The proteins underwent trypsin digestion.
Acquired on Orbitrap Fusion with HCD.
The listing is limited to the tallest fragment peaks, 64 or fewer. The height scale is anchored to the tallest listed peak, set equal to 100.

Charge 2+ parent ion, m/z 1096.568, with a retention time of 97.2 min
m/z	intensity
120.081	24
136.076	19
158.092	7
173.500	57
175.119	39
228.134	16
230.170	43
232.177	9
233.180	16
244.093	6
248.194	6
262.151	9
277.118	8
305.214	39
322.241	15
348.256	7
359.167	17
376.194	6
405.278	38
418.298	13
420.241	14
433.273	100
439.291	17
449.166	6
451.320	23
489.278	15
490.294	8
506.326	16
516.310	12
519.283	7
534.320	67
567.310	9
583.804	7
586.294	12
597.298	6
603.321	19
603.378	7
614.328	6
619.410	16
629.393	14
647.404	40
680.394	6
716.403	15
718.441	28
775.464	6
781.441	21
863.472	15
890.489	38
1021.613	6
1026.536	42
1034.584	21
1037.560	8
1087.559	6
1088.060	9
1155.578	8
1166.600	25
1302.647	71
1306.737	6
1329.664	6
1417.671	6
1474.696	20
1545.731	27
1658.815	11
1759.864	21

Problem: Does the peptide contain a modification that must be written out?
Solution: Affirmative: a TMTpro tag on the N-terminus.

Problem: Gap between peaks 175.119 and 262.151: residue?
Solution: The spacing comes out at 87.032. That corresponds to serine (S), residue mass 87.032.

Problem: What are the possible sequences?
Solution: [+304.2071]-QTIAGDFEYFLNLNSR (confidence 0.99)

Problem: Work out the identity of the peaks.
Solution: 120.081 immonium F, 136.076 immonium Y, 158.092 y1-NH3, 175.119 y1, 228.134 int. LN, 244.093 int. AGD, 262.151 y2, 277.118 int. FE, 305.214 tag ion, 359.167 y3-NH3, 376.194 y3, 405.278 a1, 433.273 b1, 449.166 int. GDFE, 489.278 y4, 506.326 a2, 516.310 b2-H2O, 534.320 b2, 586.294 y5-NH3, 603.321 y5, 619.410 a3, 629.393 b3-H2O, 647.404 b3, 716.403 y6, 718.441 b4, 775.464 b5, 863.472 y7, 890.489 b6, 1026.536 y8, 1037.560 b7, 1087.559 precursor-H2O(2+), 1088.060 precursor-NH3(2+), 1155.578 y9, 1166.600 b8, 1302.647 y10, 1329.664 b9, 1417.671 y11, 1474.696 y12, 1545.731 y13, 1658.815 y14, 1759.864 y15

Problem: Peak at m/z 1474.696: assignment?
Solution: The annotation at m/z 1474.696 is y12, which stands for the last 12 residues (GDFEYFLNLNSR), charge 1+.

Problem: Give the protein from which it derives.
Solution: Cullin-3 (Cul3, B5DF89), residues 368 to 383.

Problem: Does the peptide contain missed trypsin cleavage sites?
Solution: No site was missed.

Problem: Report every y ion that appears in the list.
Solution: y1, y2, y3, y4, y5, y6, y7, y8, y9, y10, y11, y12, y13, y14 and y15.